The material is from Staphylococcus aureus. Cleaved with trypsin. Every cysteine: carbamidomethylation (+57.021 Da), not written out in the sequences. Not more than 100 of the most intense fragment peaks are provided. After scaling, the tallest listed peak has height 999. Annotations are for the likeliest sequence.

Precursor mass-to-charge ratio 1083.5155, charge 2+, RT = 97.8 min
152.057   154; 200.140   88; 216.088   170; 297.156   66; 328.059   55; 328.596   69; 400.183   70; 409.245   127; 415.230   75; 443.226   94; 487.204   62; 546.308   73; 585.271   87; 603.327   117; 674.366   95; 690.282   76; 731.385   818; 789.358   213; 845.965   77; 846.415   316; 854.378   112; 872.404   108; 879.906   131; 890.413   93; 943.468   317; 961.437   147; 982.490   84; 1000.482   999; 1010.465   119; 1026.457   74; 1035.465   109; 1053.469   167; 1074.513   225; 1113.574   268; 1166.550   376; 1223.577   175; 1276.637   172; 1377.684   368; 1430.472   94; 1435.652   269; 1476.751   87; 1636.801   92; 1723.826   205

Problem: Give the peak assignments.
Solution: 409.245: y3 +YVK | 546.308: y4 +H | 603.327: y5 +G | 674.366: y6 +A | 731.385: y7 +G | 846.415: y8 +N[+0.9840] | 943.468: y9 +P | 1000.482: y10 +G | 1113.574: y11 +I | 1276.637: y12 +Y | 1377.684: y13 +T | 1476.751: y14 +V | 1636.801: y15 +C | 1723.826: y16 +S | 200.140: b2 +AK | 443.226: b5 +DGA | 690.282: b7 +SC | 789.358: b8 +V | 890.413: b9 +T | 1053.469: b10 +Y | 1166.550: b11 +I | 1223.577: b12 +G | 1435.652: b14 +PN[+0.9840] | 1010.465: b20^2 | 297.156: b3-H2O | 872.404: b9-H2O | 1035.465: b10-H2O | 415.230: a5 | 1074.513: prec-H2O^2

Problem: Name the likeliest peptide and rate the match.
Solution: {"AKDGASCVTYIGPN[+0.9840]GAGHYVK": "99%"}

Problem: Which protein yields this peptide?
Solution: 6-phosphogluconate dehydrogenase, decarboxylating (gnd, Q931R3), residues 162 to 182.

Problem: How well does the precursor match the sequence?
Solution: Against the calculated m/z of 1083.5179, the error is -2.2 ppm.